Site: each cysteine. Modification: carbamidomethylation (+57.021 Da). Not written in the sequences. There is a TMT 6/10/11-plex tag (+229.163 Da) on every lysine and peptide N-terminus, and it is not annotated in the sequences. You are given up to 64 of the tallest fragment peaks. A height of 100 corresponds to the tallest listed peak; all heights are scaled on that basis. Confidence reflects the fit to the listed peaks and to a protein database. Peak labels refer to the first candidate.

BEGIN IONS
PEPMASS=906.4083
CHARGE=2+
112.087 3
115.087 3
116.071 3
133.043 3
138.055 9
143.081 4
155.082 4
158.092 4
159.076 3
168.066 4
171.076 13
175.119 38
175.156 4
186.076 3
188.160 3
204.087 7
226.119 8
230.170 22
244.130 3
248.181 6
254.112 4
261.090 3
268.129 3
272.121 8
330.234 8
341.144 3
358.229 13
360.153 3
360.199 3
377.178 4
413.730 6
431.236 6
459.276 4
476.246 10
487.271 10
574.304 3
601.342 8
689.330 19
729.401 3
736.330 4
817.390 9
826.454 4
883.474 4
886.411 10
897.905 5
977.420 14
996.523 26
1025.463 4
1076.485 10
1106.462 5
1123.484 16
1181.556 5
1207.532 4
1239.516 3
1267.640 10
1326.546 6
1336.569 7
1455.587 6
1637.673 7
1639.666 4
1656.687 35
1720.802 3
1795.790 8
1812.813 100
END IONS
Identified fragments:
175.119	y1
377.178	y3
476.246	y4
736.330	y6
1123.484	y9
358.229	b1
487.271	b2
574.304	b3
689.330	b4
817.390	b5
977.420	b6
1076.485	b7
1207.532	b8
1336.569	b9
158.092	y1-NH3
360.153	y3-NH3
1106.462	y9-NH3
330.234	a1
459.276	a2
112.087	R-NH3 immonium
133.043	C(cam) immonium
230.170	intact tag
Proposed peptide: QESDQCVMEVSDR, almost certain
PTMs: only the fixed ones; Calculated monoisotopic mass: 1810.8029 Da; Intensity explained: 37%; Bond coverage: 11 of 12; Source protein: Trefoil factor 2 (TFF2, Q03403); Residues: 76-88; Organism: Homo sapiens; Measured neutral mass: 1810.802 Da; Order not fixed by the main ion series: S11-D12

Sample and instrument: Sample species: Homo sapiens. The sample: material: esophageal biopsy; multiplexed: Barrett's esophagus, paired adjacent normal and non-Barrett's control biopsies. The peptides come from proteins digested with trypsin. Note that the instrument was Q Exactive HF-X. Note that fragments of known charge are reported as if singly charged.